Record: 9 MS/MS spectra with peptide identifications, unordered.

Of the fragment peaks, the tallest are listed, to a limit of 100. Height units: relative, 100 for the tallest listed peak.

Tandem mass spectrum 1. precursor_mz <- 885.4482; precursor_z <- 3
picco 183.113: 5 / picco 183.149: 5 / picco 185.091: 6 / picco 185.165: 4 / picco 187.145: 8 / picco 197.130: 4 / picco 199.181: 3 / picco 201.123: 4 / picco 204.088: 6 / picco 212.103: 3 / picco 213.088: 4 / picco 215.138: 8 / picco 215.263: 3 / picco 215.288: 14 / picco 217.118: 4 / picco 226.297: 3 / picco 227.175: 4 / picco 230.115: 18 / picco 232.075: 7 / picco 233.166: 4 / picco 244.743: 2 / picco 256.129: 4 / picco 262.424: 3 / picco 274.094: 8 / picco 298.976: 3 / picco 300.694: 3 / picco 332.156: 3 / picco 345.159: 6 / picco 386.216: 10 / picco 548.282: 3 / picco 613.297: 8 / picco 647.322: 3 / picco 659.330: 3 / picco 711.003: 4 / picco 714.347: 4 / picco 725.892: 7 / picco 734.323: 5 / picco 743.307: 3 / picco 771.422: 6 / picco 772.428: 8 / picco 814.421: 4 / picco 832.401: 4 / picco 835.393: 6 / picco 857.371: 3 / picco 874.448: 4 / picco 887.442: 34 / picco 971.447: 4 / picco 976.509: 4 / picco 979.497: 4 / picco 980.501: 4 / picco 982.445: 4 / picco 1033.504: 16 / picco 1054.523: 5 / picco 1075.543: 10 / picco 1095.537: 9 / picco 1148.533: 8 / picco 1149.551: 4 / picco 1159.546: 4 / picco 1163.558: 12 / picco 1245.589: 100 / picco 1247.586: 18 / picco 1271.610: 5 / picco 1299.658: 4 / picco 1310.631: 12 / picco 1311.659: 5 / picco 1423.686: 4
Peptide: ITFTNEEFLVTLPDGSEINFPNR as its M+1 isotope
Estimated confidence: 0.90
Labelled peaks: 386.216 [y3], 647.322 [y5], 1033.504 [y9], 1148.533 [y10], 1245.589 [y11], 215.138 [b2], 835.393 [b7], 982.445 [b8], 1095.537 [b9], 197.130 [b2-H2O], 187.145 [a2]

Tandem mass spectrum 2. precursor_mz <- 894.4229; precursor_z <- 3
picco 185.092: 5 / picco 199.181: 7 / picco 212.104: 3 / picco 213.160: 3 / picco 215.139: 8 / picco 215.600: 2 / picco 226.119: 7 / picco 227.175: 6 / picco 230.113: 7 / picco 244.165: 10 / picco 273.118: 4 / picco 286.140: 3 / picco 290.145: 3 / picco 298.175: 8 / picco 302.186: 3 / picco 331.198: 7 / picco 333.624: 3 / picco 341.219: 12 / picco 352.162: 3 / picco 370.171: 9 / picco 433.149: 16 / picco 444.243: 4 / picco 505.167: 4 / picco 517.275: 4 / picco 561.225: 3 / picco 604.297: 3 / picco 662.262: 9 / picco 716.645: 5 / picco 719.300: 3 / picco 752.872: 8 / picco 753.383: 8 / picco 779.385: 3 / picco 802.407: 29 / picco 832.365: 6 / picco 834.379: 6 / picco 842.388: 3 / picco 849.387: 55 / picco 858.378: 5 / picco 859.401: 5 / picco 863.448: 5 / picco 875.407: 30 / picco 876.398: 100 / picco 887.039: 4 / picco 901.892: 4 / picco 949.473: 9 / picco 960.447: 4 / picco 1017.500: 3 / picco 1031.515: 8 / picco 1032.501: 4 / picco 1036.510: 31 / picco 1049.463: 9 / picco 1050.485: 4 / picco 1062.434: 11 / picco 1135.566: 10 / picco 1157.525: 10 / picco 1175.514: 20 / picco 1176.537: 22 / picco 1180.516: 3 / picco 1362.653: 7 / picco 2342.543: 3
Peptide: ETTESFHTEIPGSQVSFDVAWSPK as its M+2 isotope
Estimated confidence: 0.90
Labelled peaks: 244.165 [y2], 331.198 [y3], 517.275 [y4], 802.407 [y7], 949.473 [y8], 1036.510 [y9], 1135.566 [y10], 752.872 [y14++], 1062.434 [b9], 1175.514 [b10], 273.118 [int GSQ], 286.140 [int DVA], 370.171 [int PGSQ]

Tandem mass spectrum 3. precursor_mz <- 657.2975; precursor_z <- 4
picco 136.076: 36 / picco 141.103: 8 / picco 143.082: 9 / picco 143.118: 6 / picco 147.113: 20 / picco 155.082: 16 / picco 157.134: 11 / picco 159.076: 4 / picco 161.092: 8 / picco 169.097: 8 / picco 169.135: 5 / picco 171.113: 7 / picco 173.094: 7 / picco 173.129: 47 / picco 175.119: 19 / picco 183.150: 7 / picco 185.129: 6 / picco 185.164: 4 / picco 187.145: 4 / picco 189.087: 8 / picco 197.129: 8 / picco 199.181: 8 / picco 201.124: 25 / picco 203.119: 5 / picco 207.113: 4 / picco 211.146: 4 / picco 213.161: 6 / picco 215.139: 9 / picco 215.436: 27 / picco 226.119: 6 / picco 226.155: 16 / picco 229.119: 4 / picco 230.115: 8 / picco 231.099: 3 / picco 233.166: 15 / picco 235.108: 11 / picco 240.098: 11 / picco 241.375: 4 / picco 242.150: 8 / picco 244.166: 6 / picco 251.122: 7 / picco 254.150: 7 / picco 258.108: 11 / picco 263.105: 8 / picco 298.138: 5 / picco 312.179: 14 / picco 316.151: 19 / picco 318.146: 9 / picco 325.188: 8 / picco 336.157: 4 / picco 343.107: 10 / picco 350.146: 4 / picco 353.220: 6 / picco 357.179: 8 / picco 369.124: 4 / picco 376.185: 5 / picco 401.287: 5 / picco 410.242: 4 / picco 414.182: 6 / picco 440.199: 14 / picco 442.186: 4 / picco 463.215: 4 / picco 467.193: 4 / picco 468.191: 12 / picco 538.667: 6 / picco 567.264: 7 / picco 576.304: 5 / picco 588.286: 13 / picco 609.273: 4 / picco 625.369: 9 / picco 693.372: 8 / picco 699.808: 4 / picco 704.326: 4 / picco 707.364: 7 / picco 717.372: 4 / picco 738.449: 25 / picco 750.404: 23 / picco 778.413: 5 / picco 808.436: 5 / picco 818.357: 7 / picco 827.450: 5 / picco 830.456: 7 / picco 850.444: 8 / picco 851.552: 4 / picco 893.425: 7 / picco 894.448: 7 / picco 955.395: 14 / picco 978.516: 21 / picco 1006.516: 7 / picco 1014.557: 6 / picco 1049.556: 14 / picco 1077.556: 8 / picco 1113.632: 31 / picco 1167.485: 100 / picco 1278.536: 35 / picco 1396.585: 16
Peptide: STFMAAVDFFLTQPDHDDFEHR
Estimated confidence: 0.99
Labelled peaks: 175.119 [y1], 312.179 [y2], 588.286 [y4], 235.108 [y5+++], 818.357 [y6], 955.395 [y7], 1167.485 [y9], 1396.585 [y11], 189.087 [b2], 336.157 [b3], 467.193 [b4], 609.273 [b6], 1278.536 [y10-NH3], 318.146 [b3-H2O], 161.092 [a2], 242.150 [int AAV], 350.146 [int PDH], 357.179 [int AAVD]

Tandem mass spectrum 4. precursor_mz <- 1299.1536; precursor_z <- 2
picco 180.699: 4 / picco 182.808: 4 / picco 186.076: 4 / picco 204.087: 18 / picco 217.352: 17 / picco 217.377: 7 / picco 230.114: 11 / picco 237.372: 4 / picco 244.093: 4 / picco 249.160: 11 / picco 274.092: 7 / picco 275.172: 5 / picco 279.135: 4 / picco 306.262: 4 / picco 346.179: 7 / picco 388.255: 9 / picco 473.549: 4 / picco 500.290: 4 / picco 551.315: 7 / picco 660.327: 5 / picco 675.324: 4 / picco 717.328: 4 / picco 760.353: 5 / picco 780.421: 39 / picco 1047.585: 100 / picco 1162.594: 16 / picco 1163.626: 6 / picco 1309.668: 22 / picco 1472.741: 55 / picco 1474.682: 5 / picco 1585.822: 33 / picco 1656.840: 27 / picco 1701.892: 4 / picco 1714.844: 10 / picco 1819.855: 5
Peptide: IYSLNEGYALYFDPAVTQYLQK as its M+1 isotope
Estimated confidence: 0.85
Also possible: another sequence or form [0.15]
Labelled peaks: 275.172 [y2], 388.255 [y3], 551.315 [y4], 780.421 [y6], 1047.585 [y9], 1162.594 [y10], 1309.668 [y11], 1472.741 [y12], 1585.822 [y13], 1656.840 [y14], 346.179 [b3-H2O], 760.353 [b7-NH3], 249.160 [a2], 230.114 [int TQ], 244.093 [int NE]

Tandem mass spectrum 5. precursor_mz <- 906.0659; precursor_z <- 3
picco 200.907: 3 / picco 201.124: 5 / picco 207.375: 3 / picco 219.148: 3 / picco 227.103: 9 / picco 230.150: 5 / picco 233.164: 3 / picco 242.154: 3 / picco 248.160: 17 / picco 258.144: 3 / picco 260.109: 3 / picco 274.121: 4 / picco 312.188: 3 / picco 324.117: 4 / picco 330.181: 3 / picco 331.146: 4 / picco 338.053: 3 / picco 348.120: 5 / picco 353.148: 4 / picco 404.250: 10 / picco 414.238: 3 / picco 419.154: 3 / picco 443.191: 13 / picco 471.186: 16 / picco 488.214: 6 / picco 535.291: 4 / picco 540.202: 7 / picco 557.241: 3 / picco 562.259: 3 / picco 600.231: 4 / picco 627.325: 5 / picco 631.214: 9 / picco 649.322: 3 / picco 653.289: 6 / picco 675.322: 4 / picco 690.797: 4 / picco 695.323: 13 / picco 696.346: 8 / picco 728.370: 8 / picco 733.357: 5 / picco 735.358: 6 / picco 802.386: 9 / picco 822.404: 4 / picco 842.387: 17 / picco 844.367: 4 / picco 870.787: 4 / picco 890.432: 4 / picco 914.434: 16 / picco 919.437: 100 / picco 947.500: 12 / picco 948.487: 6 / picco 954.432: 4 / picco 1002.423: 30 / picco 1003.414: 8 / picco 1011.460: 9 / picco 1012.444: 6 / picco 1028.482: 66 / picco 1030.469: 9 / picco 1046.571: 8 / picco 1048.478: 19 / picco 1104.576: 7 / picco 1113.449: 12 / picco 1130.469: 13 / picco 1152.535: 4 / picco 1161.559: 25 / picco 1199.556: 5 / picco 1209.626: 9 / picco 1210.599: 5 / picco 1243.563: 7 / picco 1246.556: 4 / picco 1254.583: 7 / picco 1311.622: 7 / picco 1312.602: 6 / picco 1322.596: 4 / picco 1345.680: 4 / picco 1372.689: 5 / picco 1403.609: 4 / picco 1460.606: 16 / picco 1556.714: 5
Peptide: TGAFHLTADNPEGC[+57.0215]LQC[+57.0215]FC[+57.0215]MGVTK as its M+2 isotope
Estimated confidence: 0.99
Labelled peaks: 248.160 [y2], 404.250 [y4], 535.291 [y5], 695.323 [y6], 842.387 [y7], 1002.423 [y8], 1130.469 [y9], 1243.563 [y10], 1403.609 [y11], 1460.606 [y12], 627.325 [b6], 728.370 [b7], 914.434 [b9], 1028.482 [b10], 1254.583 [b12], 230.150 [y2-H2O], 1113.449 [y9-NH3], 557.241 [y9-NH3++], 1011.460 [b10-NH3], 258.144 [int GVT], 331.146 [int GC[+57.0215]L]

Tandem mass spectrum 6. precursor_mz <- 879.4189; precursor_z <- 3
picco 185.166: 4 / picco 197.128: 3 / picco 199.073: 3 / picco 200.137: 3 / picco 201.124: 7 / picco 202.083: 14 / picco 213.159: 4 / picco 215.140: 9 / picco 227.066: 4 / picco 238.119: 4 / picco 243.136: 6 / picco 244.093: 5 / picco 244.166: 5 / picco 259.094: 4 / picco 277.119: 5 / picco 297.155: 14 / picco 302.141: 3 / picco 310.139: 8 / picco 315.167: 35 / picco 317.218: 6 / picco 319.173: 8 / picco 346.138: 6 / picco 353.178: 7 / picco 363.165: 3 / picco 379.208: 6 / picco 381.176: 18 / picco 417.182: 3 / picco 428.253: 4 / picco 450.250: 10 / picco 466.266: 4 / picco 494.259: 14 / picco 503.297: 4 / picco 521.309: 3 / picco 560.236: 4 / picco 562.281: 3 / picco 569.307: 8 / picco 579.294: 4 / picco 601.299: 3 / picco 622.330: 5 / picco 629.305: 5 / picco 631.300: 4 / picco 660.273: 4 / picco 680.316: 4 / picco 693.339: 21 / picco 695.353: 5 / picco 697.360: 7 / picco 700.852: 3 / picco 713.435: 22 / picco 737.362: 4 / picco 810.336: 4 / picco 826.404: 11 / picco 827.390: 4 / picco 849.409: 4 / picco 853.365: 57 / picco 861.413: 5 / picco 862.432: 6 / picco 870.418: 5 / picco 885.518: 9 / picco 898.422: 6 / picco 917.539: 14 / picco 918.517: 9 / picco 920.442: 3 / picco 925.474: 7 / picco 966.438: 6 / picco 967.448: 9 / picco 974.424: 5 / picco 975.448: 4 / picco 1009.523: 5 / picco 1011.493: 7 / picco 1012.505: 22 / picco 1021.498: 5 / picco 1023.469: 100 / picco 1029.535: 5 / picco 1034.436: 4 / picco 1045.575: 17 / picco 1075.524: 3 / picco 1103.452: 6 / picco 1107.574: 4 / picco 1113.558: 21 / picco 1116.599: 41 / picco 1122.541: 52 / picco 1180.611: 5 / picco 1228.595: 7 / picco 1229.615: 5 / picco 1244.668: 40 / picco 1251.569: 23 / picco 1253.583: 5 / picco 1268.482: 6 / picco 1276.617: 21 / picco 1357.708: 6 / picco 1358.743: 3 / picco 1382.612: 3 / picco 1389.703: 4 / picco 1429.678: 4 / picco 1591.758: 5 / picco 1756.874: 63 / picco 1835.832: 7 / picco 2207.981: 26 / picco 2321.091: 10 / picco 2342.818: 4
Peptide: NSILGTDVDESDLYTSVEQHDGLK as its M+1 isotope
Estimated confidence: 0.99
Labelled peaks: 317.218 [y3], 569.307 [y5], 697.360 [y6], 826.404 [y7], 925.474 [y8], 1012.505 [y9], 1113.558 [y10], 1276.617 [y11], 1389.703 [y12], 695.353 [y12++], 1591.758 [y14], 1835.832 [y16], 2207.981 [y20], 2321.091 [y21], 202.083 [b2], 315.167 [b3], 428.253 [b4], 297.155 [b3-H2O], 898.422 [b9-NH3]

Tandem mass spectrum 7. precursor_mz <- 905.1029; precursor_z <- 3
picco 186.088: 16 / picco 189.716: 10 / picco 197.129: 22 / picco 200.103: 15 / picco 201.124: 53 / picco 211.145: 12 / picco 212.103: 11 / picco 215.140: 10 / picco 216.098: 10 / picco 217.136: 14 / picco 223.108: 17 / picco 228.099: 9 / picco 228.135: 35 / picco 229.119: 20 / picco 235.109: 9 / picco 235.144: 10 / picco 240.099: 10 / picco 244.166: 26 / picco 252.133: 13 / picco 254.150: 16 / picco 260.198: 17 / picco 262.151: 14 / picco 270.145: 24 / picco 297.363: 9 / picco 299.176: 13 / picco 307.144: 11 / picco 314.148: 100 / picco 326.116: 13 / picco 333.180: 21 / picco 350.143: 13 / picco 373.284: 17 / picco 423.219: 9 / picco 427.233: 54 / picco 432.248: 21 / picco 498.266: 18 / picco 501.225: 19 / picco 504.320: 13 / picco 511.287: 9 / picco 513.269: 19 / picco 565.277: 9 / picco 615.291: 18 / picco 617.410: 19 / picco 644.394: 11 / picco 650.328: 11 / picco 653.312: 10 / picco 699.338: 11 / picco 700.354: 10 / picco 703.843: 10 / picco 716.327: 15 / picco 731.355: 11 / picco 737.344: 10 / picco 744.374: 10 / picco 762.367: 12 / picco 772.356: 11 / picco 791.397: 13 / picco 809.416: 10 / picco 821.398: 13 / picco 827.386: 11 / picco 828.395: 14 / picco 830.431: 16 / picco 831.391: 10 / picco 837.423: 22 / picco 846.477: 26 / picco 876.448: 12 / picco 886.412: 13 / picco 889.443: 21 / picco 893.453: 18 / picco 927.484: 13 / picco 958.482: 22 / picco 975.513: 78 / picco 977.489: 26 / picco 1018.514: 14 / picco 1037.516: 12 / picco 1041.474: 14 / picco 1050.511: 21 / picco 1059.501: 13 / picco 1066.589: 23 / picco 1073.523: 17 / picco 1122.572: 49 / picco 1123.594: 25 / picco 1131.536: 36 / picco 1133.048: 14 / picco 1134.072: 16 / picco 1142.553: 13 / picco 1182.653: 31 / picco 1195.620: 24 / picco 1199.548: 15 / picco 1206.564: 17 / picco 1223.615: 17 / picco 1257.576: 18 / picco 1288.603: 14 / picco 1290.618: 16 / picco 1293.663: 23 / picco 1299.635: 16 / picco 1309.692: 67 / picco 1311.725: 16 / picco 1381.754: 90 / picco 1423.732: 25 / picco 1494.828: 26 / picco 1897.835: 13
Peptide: VTSYVQHPNFDSNTFENDIMLLK as its M+1 isotope
Estimated confidence: 0.98
Labelled peaks: 260.198 [y2], 373.284 [y3], 504.320 [y4], 617.410 [y5], 846.477 [y7], 975.513 [y8], 1122.572 [y9], 1223.615 [y10], 1131.536 [y19++], 201.124 [b2], 1288.603 [b11], 958.482 [y8-NH3], 703.843 [y12-H2O++], 270.145 [b3-H2O]

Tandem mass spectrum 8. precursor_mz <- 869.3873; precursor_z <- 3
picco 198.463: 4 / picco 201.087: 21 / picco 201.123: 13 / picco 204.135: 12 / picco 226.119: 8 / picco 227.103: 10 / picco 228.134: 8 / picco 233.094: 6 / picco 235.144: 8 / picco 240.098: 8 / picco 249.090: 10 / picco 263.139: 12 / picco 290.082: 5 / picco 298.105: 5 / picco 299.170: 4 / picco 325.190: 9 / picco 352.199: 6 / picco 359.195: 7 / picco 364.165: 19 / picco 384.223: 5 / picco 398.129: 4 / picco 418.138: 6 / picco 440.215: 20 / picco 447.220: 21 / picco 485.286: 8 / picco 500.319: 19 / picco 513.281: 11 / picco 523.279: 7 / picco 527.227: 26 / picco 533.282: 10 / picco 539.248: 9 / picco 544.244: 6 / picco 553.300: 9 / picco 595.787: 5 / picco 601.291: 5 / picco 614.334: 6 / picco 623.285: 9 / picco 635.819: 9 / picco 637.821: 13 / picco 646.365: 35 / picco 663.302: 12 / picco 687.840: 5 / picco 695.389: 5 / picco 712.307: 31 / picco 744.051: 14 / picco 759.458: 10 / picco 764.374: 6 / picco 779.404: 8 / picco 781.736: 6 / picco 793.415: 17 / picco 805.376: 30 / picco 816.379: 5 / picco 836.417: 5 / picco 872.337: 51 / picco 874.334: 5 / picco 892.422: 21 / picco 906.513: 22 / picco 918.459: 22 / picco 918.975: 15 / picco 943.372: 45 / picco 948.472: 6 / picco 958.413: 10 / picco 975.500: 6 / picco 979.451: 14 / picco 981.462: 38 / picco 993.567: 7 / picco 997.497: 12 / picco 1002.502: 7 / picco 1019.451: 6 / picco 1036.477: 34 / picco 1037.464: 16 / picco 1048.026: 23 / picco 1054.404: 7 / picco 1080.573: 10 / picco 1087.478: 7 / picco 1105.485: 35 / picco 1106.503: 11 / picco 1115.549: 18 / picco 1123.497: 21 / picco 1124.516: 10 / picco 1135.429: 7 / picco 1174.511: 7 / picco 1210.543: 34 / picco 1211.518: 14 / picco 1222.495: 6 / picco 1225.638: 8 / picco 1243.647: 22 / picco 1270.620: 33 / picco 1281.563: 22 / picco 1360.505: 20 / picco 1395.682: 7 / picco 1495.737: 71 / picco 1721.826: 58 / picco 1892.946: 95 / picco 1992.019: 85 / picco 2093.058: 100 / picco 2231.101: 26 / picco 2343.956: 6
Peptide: IPAHQVLFSSYC[+57.0215]EQAC[+57.0215]GQYC[+57.0215]GK as its M+3 isotope
Estimated confidence: 0.99
Labelled peaks: 204.135 [y2], 364.165 [y3], 527.227 [y4], 712.307 [y6], 872.337 [y7], 943.372 [y8], 1360.505 [y11], 646.365 [b6], 759.458 [b7], 906.513 [b8], 1080.573 [b10], 1243.647 [b11], 1054.404 [y9-NH3], 1225.638 [b11-H2O]

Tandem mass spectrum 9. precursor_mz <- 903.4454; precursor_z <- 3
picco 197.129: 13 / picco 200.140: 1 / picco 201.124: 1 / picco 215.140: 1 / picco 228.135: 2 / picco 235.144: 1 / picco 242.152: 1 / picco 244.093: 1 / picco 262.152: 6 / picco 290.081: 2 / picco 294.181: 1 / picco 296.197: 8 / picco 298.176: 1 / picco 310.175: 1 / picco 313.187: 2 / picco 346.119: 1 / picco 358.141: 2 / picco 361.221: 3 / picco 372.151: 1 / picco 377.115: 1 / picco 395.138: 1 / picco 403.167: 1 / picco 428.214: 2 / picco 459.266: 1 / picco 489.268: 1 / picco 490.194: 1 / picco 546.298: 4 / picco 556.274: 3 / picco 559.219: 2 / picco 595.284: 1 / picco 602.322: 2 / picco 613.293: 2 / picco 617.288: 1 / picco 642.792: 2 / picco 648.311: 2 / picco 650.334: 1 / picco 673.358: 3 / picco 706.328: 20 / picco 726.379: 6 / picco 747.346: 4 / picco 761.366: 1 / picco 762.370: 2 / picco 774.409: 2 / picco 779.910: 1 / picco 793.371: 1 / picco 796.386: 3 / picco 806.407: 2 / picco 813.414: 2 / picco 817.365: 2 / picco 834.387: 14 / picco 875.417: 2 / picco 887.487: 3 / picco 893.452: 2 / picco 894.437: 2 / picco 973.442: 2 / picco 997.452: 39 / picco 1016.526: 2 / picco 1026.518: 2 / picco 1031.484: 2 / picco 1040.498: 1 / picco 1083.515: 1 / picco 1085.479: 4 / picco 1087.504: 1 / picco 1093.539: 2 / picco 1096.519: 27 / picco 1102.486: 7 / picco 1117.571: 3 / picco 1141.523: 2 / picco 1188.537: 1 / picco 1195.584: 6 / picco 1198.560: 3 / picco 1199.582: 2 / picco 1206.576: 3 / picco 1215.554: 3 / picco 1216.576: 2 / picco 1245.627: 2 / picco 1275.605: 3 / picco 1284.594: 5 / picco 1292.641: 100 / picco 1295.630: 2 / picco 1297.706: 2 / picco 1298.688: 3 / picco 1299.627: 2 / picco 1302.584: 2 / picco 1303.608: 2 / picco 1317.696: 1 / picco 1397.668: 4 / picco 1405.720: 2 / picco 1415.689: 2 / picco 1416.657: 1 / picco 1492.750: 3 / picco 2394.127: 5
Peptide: ALQDQGLSC[+57.0215]ELSLPVVYQC[+57.0215]GQVSR as its M+1 isotope
Estimated confidence: 0.99
Labelled peaks: 262.152 [y2], 361.221 [y3], 546.298 [y5], 706.328 [y6], 834.387 [y7], 997.452 [y8], 1096.519 [y9], 1195.584 [y10], 1292.641 [y11], 1405.720 [y12], 1492.750 [y13], 313.187 [b3], 428.214 [b4], 556.274 [b5], 613.293 [b6], 726.379 [b7], 813.414 [b8], 973.442 [b9], 1102.486 [b10], 1215.554 [b11], 1302.584 [b12], 1415.689 [b13], 817.365 [y7-NH3], 1275.605 [y11-NH3], 595.284 [b6-H2O], 796.386 [b8-NH3], 1284.594 [b12-H2O], 1397.668 [b13-H2O], 197.129 [int PV], 200.140 [int QV-CO], 201.124 [int LS], 228.135 [int QV], 242.152 [int LQ], 244.093 [int QD], 290.081 [int C[+57.0215]E], 296.197 [int PVV], 298.176 [int SLP], 346.119 [int QC[+57.0215]G], 372.151 [int QDQ], 377.115 [int SC[+57.0215]E], 403.167 [int C[+57.0215]EL], 490.194 [int LSC[+57.0215]E], 747.346 [int PVVYQC[+57.0215]]

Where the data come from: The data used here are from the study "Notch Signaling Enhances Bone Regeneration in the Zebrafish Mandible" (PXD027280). Origin (species): Danio rerio. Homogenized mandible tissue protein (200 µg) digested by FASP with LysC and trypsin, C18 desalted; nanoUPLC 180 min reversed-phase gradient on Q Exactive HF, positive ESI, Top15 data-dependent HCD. Proteins were proteolysed with trypsin. Measurements were performed with Q Exactive HF as the instrument. Note that fragments of known charge are reported as if singly charged.